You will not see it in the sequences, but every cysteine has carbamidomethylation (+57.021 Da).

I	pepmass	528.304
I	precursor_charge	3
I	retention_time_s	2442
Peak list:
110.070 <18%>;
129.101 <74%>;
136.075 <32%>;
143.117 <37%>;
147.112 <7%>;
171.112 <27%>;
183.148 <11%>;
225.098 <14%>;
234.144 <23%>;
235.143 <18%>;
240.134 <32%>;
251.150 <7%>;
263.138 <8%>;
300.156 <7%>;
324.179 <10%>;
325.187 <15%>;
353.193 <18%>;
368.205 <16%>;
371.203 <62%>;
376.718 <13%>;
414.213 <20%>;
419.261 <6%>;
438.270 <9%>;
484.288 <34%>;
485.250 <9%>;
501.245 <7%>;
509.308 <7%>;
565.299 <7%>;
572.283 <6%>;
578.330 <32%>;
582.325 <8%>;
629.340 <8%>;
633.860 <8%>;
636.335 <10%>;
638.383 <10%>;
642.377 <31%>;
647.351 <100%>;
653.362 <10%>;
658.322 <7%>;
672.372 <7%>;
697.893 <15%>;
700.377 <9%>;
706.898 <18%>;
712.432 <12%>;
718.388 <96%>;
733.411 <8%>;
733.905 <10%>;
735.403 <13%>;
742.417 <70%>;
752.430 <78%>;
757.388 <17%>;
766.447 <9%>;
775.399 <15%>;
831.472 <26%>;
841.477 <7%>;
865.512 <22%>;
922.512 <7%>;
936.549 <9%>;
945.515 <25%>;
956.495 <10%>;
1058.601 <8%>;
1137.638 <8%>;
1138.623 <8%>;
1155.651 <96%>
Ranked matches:
1. VAEKPLNLAYIHSK (confident)
Modified residues: none | Theoretical neutral mass: 1581.8879 Da | Share of listed intensity explained: 86% | Protein: Outer envelope pore protein 24, chloroplastic (OEP24, O49929) | Residues: 79-92
Identified fragments: 147.112 y1; 234.144 y2; 371.203 y3; 484.288 y4; 647.351 y5; 324.179 y5^2+; 718.388 y6; 831.472 y7; 945.515 y8; 1058.601 y9; 1155.651 y10; 578.330 y10^2+; 642.377 y11^2+; 706.898 y12^2+; 742.417 y13^2+; 171.112 b2; 300.156 b3; 638.383 b6; 752.430 b7; 376.718 b7^2+; 865.512 b8; 936.549 b9; 129.101 y1-H2O; 353.193 y3-H2O; 629.340 y5-H2O; 700.377 y6-H2O; 1137.638 y10-H2O; 1138.623 y10-NH3; 633.860 y11-NH3^2+; 697.893 y12-H2O^2+; 733.411 y13-H2O^2+; 733.905 y13-NH3^2+; 735.403 b7-NH3; 368.205 b7-NH3^2+; 143.117 a2; 225.098 int(HS); 251.150 int(IH); 325.187 int(PLN); 414.213 int(YIH); 438.270 int(PLNL); 485.250 int(AYIH); 501.245 int(YIHS); 509.308 int(PLNLA); 672.372 int(PLNLAY); 110.070 imm(H); 136.075 imm(Y)

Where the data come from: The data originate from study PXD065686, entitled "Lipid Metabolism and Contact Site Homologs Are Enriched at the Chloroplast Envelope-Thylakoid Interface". The sample originates from Lathyrus oleraceus. Pea chloroplasts were lysed, and membranes were separated on discontinuous then continuous sucrose gradients. Fractions were TCA-precipitated, gel-loaded and digested in-gel with trypsin. Peptides were run by nano-LC-MS/MS on a CSH C18 column with an Orbitrap Eclipse and searched with Mascot. Recorded for this sample: material: chloroplast membrane fraction; extract: sucrose gradient membrane fraction, in-gel tryptic digest. Enzyme used for proteolysis: trypsin. Recorded on Orbitrap Eclipse.